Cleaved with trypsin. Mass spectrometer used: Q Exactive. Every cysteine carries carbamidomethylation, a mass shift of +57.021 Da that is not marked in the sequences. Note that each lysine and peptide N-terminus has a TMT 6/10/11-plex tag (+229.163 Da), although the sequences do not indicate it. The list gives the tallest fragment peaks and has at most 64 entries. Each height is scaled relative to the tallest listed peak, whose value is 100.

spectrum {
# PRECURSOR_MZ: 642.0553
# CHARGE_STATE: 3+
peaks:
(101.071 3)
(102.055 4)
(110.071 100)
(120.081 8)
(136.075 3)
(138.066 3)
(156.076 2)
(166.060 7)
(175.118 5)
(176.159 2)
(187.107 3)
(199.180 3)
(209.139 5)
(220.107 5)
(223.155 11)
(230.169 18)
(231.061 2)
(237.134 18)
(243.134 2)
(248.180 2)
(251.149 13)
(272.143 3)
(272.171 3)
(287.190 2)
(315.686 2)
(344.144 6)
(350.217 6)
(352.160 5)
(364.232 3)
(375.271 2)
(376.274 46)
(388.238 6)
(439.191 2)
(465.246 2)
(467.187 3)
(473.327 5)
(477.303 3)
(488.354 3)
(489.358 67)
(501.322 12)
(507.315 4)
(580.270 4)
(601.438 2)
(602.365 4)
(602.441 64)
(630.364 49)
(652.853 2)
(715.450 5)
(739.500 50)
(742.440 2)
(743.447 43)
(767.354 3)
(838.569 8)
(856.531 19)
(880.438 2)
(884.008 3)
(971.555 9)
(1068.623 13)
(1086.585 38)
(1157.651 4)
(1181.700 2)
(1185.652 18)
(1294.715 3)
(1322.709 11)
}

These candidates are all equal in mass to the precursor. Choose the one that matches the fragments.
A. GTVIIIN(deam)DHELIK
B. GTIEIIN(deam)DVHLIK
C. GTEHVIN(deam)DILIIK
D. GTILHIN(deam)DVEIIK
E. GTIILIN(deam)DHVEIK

B (GTIEIIN(deam)DVHLIK). Count of matched b and y ions: 6 for A, 18 for B, 6 for C, 7 for D and 5 for E.

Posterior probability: 0.99
Ion assignments: 102.055 E immonium | 110.071 H immonium | 209.139 int. VH-CO | 223.155 int. HL-CO | 230.169 cleaved tag | 231.061 int. N(deam)D | 237.134 int. VH | 243.134 int. IE | 251.149 int. HL | 287.190 b1 | 344.144 int. IN(deam)D | 350.217 int. VHL | 352.160 int. DVH | 364.232 int. HLI | 376.274 y1 | 388.238 b2 | 465.246 int. DVHL | 467.187 int. N(deam)DVH | 473.327 a3 | 477.303 y6++ | 489.358 y2 | 501.322 b3 | 602.365 a4 | 602.441 y3 | 630.364 b4 | 652.853 b10-H2O++ | 715.450 a5 | 739.500 y4 | 743.447 b5 | 838.569 y5 | 856.531 b6 | 971.555 b7 | 1068.623 y7 | 1086.585 b8 | 1157.651 a9 | 1181.700 y8 | 1185.652 b9 | 1294.715 a10 | 1322.709 b10